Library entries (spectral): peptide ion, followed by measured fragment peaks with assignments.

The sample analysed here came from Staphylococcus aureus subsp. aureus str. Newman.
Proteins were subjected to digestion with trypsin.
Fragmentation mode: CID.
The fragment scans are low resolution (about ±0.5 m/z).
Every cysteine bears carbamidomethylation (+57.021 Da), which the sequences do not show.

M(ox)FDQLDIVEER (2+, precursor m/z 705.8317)
267.12: 7 a2; 295.21: 6 b2; 304.16: 7 y2; 410.17: 9 b3;
415.26: 5 y3-H2O; 433.27: 26 y3; 448.32: 5; 506.42: 9;
522.35: 7; 532.33: 28 y4; 538.36: 10 b4; 546.42: 6;
576.58: 7; 577.33: 13; 584.75: 10; 591.20: 6;
604.34: 5; 605.56: 5; 606.62: 28; 618.18: 6;
619.17: 6; 620.31: 10; 620.98: 6; 623.49: 10;
627.46: 8 y5-H2O; 629.31: 12; 632.46: 6 y10 2+; 633.34: 13 b5-H2O;
634.27: 6; 637.61: 9; 641.47: 11; 642.40: 6;
645.48: 27 y5; 646.51: 22; 647.63: 11; 648.39: 6;
651.29: 34 b5; 652.23: 7 b5 13C; 653.19: 6; 654.59: 10;
655.58: 28; 659.70: 7; 660.45: 6; 661.58: 8;
664.82: 6; 665.55: 9; 667.45: 6; 669.79: 6;
671.06: 32; 672.22: 8; 673.98: 29; 675.14: 13;
676.18: 6; 677.52: 11; 678.43: 18; 679.58: 9;
683.65: 23; 685.09: 18; 687.52: 23; 688.40: 13;
689.47: 7; 690.51: 17; 691.45: 10; 693.45: 18;
694.22: 7; 696.66: 100 p-H2O 2+; 697.38: 7; 720.62: 20;
732.54: 7; 733.50: 6; 759.71: 12; 760.48: 47 y6;
764.54: 11; 766.41: 10 b6; 770.35: 10; 804.54: 9;
805.48: 28; 806.44: 13; 813.58: 6; 821.48: 6;
825.51: 5; 830.61: 8; 833.19: 6; 835.30: 12;
836.40: 8; 861.53: 6 b7-H2O; 864.72: 8; 869.50: 6;
873.50: 40 y7; 879.54: 15 b7; 927.92: 5; 978.46: 24 b8;
979.48: 5 b8 13C; 984.75: 6; 1001.54: 25 y8; 1002.66: 5 y8 13C;
1021.48: 16; 1022.60: 7; 1116.63: 37 y9; 1179.79: 6
Match probability: 99%